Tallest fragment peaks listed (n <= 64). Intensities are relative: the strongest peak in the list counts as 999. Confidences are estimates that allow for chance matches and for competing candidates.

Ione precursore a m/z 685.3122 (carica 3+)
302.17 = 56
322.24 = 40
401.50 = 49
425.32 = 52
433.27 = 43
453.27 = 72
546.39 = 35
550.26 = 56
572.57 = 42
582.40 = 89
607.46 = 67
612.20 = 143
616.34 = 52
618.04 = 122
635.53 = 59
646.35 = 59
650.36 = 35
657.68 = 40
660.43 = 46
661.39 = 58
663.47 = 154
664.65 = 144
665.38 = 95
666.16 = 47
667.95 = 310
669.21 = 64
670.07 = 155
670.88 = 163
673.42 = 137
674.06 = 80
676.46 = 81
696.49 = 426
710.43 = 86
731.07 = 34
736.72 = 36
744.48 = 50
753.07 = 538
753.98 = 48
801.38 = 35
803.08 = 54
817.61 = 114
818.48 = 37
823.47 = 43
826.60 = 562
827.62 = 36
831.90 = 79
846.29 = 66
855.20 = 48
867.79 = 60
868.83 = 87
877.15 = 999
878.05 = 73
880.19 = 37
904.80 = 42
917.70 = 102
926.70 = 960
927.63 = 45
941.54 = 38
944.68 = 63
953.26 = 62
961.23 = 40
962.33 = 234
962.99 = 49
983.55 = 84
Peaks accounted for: none
Proposed sequence: no reliable match
Neutral mass: 2052.915 Da

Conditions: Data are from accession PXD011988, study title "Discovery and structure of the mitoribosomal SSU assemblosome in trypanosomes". The sample is from Trypanosoma brucei brucei TREU927. Reduction (TCEP), alkylation (iodoacetamide), Lys-C and trypsin digestion, Sep-Pak tC18 cleanup; LC-MS/MS on LTQ Orbitrap Elite, 120,000 resolution MS1, ion trap fragmentation. Conditions of this sample: strain: TREU927; material: affinity-purified mitoribosomal small subunit assembly intermediate. Peptides were generated by digestion with trypsin. For these measurements the instrument was LTQ Orbitrap Elite. Fragment m/z values are accurate only to about 0.5.